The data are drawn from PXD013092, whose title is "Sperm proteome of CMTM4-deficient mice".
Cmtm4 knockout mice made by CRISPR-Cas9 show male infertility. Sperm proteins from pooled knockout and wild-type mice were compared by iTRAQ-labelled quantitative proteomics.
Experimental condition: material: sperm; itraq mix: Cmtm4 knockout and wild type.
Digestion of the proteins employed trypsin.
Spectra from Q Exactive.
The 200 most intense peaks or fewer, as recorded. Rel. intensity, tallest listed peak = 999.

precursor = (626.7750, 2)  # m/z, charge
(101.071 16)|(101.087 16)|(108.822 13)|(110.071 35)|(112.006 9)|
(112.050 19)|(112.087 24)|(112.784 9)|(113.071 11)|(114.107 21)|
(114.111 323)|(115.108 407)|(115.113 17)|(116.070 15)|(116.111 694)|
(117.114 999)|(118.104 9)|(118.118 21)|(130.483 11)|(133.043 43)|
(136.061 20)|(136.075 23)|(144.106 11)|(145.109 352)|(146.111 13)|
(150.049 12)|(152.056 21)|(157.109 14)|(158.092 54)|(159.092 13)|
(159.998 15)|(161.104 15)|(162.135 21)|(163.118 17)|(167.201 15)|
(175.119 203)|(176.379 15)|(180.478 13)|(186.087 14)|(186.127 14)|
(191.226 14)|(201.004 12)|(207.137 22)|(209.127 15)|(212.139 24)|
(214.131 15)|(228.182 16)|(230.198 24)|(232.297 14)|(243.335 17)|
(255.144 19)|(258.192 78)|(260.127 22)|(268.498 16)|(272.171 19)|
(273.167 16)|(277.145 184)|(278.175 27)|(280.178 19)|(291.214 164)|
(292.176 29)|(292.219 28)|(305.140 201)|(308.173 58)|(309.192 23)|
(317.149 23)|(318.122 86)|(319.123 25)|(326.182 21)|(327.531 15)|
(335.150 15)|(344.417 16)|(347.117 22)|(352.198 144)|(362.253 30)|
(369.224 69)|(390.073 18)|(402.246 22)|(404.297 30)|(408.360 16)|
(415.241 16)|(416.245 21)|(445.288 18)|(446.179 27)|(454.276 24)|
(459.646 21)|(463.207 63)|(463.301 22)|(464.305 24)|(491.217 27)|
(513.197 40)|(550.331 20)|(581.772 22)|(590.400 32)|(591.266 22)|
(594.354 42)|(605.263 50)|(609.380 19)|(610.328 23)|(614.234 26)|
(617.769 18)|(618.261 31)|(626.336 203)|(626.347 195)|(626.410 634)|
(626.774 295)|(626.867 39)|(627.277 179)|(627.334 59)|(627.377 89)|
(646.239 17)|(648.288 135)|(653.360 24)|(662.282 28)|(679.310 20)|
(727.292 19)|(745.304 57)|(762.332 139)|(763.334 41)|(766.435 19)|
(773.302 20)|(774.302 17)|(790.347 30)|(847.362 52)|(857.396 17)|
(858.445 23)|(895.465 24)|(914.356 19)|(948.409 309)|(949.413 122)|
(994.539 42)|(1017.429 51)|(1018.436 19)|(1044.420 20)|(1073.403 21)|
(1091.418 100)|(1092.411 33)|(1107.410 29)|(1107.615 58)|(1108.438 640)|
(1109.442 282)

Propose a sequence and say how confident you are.
[iTRAQ4plex]-C[Carbamidomethyl]WNGQGAC[Carbamidomethyl]R, 99%

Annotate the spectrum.
117.114: reporter
116.111: reporter
115.108: reporter
145.109: whole tag
114.111: reporter
948.409: y_8
626.774: parent²⁺
175.119: y_1
305.140: b_1
277.145: a_1
627.277: parent²⁺ iso1
762.332: y_7
648.288: y_6
949.413: y_8 iso1
318.122: y_2-NH3
463.207: y_4
745.304: y_7-NH3
158.092: y_1-NH3
847.362: b_6
605.263: b_3
133.043: imm. C(cam)
763.334: y_7 iso1
618.261: parent-NH3²⁺
790.347: b_5
662.282: b_4
446.179: y_4-NH3
491.217: b_2
319.123: y_2-NH3 iso1
112.087: imm. R-NH3
591.266: y_5
114.107: reporter
118.118: reporter iso1
617.769: parent-H2O²⁺
115.113: reporter
101.071: imm. Q
335.150: y_2
157.109: y_1-H2O
159.092: imm. W
146.111: whole tag iso1